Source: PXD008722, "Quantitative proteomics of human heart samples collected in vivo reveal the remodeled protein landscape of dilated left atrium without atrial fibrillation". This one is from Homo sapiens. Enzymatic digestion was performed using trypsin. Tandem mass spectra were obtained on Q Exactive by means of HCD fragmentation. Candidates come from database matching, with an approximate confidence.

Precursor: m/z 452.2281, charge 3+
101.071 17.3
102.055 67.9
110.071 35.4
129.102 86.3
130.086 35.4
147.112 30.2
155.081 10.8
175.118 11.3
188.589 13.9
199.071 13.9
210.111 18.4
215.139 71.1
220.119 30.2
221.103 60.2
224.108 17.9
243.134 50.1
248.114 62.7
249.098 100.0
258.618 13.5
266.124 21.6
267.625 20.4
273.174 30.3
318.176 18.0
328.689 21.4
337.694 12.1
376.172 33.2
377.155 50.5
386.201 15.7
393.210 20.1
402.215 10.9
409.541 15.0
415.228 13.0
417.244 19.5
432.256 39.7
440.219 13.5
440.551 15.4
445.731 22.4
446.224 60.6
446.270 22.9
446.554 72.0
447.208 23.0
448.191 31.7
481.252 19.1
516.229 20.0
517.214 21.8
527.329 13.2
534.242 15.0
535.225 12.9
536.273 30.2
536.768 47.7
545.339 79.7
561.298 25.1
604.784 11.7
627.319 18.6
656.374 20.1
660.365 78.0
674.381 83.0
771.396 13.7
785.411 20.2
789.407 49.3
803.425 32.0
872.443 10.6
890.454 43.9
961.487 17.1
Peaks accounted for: 101.071 -> a1 | 102.055 -> imm E | 110.071 -> imm H | 129.102 -> y1-H2O | 130.086 -> y1-NH3 | 147.112 -> y1 | 188.589 -> b3-H2O++ | 215.139 -> internal-EI-CO | 224.108 -> b4-H2O++ | 243.134 -> internal-EI | 248.114 -> b2-H2O | 249.098 -> b2-NH3 | 266.124 -> b2 | 267.625 -> b5-H2O++ | 273.174 -> y4++ | 328.689 -> y5-H2O++ | 337.694 -> y5++ | 376.172 -> b3-H2O | 377.155 -> b3-NH3 | 393.210 -> y6-H2O++ | 402.215 -> y6++ | 409.541 -> y10+++ | 415.228 -> y3-NH3 | 432.256 -> y3 | 445.731 -> y7++ | 446.224 -> prec-H2O+++ | 446.554 -> prec-NH3+++ | 447.208 -> b4-H2O | 448.191 -> b4-NH3 | 481.252 -> y8++ | 527.329 -> y4-H2O | 534.242 -> b5-H2O | 535.225 -> b5-NH3 | 536.273 -> y9-H2O++ | 536.768 -> y9-NH3++ | 545.339 -> y4 | 604.784 -> b10++ | 656.374 -> y5-H2O | 674.381 -> y5 | 785.411 -> y6-H2O | 803.425 -> y6 | 872.443 -> y7-H2O | 890.454 -> y7 | 961.487 -> y8
Match: QHQASEEIREK - 99%
Molecular formula: C55H91N19O21
Explained intensity: 76%
Cleavages seen: 9 of 10
Protein: Spectrin beta chain, erythrocytic (SPTB, P11277)
Position in protein: 1973-1983
Residues whose order the peaks leave open: R9-E10